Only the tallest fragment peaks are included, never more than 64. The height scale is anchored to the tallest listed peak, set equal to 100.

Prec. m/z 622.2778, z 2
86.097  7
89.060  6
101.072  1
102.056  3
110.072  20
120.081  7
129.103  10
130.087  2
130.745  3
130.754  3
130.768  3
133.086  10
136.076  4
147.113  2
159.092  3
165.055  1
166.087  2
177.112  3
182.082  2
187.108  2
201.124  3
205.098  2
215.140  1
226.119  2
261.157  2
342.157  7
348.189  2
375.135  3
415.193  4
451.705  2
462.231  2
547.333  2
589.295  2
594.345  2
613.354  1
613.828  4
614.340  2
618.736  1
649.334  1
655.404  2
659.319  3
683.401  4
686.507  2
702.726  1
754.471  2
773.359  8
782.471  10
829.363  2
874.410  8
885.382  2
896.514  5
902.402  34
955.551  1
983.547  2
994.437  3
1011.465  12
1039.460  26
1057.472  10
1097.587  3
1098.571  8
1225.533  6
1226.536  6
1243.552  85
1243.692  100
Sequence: REEPFNEHW
Confidence: confident, 99%
Chemical formula: C56H74N16O17; Precursor error: -0.6 ppm; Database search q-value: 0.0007
What each peak is: precursor at 1243.552 | b7 at 902.402 | b8 at 1039.460 | imm. H at 110.072 | a8 at 1011.465 | a7 at 874.410 | b6 at 773.359 | imm. F at 120.081 | y2 at 342.157 | b3 at 415.193 | imm. W at 159.092 | imm. E at 102.056 | b5 at 659.319 | b7-NH3 at 885.382 | y6 at 829.363 | y1 at 205.098 | b7++ at 451.705

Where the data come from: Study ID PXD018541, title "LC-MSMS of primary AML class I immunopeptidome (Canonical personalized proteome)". The sample was sourced from Homo sapiens. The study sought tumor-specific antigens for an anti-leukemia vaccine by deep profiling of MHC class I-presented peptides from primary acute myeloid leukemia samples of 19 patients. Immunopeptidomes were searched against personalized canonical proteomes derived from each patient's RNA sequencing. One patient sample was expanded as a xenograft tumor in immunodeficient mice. About 98 million thawed leukemic blasts were snap-frozen. MHC class I peptides were immunopurified and analysed by label-free LC-MS/MS on a Q Exactive HF, mostly in two technical replicates per sample. The sample: material: xenograft tumor from NSG mouse; clinical group: acute myeloid leukemia; extract: MHC class I peptides. Protease: none. The measurements were made on Q Exactive HF.